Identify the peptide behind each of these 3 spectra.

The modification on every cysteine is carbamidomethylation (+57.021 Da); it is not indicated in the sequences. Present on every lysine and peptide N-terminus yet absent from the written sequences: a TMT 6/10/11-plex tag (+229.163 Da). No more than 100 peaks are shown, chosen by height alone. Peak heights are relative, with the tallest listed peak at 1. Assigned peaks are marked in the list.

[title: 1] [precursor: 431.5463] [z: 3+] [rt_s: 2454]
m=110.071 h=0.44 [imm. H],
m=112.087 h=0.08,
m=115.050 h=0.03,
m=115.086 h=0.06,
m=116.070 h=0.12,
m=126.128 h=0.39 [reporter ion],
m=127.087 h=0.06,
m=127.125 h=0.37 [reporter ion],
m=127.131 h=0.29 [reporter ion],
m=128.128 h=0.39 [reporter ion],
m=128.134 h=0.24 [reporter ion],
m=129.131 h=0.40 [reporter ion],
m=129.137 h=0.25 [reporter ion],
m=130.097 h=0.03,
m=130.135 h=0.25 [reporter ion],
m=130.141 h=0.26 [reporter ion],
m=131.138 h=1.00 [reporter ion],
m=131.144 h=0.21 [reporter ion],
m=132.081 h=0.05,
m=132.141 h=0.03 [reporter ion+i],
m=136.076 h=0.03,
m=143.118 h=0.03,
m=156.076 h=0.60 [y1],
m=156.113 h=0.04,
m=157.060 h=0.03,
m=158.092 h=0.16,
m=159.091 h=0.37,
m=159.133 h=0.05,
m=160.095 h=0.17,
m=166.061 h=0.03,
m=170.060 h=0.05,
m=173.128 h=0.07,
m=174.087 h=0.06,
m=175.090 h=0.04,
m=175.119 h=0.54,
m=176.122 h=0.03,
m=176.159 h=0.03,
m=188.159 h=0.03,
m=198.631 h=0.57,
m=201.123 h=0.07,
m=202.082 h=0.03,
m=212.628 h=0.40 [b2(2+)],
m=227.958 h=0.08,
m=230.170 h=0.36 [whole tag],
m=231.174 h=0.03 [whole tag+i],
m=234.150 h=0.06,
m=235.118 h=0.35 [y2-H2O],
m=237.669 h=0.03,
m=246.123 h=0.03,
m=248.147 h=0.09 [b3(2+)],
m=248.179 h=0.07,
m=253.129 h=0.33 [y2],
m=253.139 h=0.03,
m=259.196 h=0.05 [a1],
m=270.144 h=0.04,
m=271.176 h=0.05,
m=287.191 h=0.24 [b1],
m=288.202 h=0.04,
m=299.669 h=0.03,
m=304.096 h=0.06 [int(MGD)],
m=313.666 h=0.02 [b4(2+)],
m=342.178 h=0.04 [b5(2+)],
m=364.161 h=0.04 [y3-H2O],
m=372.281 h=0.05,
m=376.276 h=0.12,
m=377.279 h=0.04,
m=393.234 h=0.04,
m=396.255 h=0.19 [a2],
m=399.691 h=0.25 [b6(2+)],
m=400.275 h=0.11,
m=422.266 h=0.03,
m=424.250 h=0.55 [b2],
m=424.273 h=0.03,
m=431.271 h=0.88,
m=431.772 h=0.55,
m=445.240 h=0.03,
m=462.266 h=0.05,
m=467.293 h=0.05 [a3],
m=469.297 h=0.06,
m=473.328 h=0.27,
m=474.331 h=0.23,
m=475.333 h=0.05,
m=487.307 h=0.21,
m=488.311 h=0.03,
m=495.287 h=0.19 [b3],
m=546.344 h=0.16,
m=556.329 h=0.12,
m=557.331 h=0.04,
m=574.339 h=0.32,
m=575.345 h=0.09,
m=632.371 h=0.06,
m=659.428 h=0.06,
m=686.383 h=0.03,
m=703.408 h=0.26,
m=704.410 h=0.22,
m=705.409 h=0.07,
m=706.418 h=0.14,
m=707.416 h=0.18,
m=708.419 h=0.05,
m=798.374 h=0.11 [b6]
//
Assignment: GHAMGDLEPH, high, 99%

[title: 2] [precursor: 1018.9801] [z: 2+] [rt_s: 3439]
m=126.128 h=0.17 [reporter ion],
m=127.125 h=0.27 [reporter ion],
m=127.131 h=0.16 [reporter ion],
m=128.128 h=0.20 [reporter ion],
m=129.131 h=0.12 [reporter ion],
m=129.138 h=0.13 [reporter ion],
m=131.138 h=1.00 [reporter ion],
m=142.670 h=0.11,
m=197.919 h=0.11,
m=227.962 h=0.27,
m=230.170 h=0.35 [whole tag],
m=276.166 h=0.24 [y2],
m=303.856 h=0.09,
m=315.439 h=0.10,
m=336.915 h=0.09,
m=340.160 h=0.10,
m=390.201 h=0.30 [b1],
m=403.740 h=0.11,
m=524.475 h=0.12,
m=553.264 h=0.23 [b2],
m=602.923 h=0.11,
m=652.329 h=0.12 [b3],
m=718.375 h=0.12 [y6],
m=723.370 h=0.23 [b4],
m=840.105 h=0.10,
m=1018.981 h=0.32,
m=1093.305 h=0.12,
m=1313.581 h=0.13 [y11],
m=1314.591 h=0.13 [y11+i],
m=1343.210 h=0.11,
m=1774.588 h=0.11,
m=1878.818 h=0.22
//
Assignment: CYVAYSTEDEAIETR picked at isotope +1, fairly high, 90%

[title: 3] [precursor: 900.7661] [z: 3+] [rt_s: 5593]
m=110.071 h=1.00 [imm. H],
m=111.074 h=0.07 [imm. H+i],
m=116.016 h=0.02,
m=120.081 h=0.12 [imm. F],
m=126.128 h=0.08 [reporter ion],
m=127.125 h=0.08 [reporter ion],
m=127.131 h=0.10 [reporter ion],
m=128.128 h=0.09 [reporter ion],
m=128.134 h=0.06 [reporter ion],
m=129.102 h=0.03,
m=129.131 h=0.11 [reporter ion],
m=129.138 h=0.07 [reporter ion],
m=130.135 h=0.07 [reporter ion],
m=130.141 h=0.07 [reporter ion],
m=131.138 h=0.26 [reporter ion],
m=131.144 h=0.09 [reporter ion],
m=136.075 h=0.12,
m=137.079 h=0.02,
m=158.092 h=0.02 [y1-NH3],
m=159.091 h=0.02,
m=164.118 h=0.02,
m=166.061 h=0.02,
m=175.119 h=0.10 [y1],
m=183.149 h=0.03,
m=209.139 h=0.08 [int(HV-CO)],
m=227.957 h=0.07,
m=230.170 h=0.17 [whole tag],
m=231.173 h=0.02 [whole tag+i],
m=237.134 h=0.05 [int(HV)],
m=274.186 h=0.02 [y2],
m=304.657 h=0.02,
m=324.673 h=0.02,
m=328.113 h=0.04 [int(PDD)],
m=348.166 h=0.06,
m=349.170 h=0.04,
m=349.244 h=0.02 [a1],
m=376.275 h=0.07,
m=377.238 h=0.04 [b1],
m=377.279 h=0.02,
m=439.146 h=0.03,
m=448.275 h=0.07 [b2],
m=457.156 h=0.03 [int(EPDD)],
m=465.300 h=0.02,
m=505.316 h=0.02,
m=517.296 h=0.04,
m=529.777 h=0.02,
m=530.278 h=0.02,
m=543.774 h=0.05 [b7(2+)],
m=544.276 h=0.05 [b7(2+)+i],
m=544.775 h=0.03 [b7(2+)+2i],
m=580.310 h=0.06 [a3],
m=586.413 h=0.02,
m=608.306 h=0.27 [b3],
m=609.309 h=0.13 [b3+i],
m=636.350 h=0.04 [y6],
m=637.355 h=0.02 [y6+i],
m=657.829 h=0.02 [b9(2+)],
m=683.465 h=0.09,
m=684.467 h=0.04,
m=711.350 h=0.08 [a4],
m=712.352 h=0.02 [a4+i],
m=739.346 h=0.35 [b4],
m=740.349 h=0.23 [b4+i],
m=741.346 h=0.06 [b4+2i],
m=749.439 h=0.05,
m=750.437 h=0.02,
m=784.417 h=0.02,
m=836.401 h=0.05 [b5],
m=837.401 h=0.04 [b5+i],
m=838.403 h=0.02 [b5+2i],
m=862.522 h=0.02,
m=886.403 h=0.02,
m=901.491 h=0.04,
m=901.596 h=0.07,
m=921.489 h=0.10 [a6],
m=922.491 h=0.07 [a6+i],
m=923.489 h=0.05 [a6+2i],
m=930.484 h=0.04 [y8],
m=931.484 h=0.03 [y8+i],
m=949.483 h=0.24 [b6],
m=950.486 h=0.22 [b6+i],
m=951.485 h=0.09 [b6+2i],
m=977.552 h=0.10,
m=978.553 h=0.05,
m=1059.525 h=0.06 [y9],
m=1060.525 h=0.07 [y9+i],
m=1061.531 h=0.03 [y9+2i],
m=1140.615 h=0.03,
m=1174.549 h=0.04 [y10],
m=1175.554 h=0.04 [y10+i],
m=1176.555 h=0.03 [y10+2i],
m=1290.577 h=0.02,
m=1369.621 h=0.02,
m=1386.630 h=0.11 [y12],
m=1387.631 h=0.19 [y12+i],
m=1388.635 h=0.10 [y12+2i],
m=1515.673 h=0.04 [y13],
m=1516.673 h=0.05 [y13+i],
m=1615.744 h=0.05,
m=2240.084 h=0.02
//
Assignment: FACMPIHVEPDDEFFSAFGVR, high, 99%

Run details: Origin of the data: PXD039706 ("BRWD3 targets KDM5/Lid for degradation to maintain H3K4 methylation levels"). The biological source of the sample is Drosophila melanogaster. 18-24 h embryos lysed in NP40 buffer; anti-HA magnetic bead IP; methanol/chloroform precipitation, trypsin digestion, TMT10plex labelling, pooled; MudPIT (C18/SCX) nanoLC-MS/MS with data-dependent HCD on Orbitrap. Sample conditions: material: embryos; time: 18-24 h after egg laying; extract: anti-HA immunoprecipitation; mixed conditions: BRWD3-HA IP and Oregon-R control IP, 3 replicates each. The proteins had been digested by trypsin. Acquisition details: instrument Orbitrap Fusion, fragmentation HCD.